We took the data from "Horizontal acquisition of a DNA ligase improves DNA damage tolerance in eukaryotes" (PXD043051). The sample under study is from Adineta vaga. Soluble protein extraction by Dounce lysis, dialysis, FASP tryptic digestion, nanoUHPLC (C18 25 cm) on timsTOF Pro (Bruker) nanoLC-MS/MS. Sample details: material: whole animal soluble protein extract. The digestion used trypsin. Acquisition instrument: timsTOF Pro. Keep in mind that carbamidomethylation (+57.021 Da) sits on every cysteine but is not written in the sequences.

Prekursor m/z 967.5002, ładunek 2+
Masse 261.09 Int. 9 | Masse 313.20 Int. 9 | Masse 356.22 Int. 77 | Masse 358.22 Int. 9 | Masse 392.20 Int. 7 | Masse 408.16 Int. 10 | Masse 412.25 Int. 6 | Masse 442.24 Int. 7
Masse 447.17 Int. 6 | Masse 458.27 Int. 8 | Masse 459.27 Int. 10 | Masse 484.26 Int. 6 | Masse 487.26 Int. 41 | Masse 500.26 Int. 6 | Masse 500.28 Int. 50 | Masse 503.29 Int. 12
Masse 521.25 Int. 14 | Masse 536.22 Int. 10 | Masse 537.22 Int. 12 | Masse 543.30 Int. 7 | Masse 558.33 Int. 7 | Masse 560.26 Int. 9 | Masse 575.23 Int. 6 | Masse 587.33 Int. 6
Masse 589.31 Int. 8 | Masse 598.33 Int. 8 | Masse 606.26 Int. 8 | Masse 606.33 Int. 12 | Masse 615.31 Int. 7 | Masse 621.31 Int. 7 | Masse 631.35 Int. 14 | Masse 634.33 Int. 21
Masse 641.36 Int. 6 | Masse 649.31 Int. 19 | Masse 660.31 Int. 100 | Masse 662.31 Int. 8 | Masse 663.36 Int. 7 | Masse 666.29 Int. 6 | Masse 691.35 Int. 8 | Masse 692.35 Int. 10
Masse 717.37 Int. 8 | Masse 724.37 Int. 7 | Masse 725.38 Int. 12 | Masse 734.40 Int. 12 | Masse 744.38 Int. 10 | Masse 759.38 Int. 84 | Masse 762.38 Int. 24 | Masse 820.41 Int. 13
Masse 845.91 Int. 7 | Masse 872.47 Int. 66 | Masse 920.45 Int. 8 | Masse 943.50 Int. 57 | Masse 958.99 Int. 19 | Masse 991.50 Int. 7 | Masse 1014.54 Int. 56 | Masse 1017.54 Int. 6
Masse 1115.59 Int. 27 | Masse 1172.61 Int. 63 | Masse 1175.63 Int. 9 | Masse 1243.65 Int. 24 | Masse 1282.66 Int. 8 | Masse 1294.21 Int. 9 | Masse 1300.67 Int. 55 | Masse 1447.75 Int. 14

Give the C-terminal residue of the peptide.
Arginine (R)

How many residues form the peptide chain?
18 residues.

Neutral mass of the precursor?
That works out to 1932.986 Da: (m/z − 1.00728) × 2.

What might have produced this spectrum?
{"LLEMFGAGTAAIVCPVER": "99%"}

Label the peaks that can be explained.
660.31	y5
759.38	y6
356.22	b3
872.47	y7
1172.61	y11
943.50	y8
1014.54	y9
1300.67	y13
500.28	y4
487.26	b4
1115.59	y10
762.38	b7
1243.65	y12
634.33	b5
958.99	parent-NH3²⁺
1447.75	y14
521.25	int. LEMF
606.33	a5
408.16	int. EMF
744.38	b7-H2O
261.09	int. EM
1175.63	b12
920.45	b9
691.35	b6
1282.66	y13-H2O
845.91	y16-NH3²⁺
724.37	y14²⁺
991.50	b10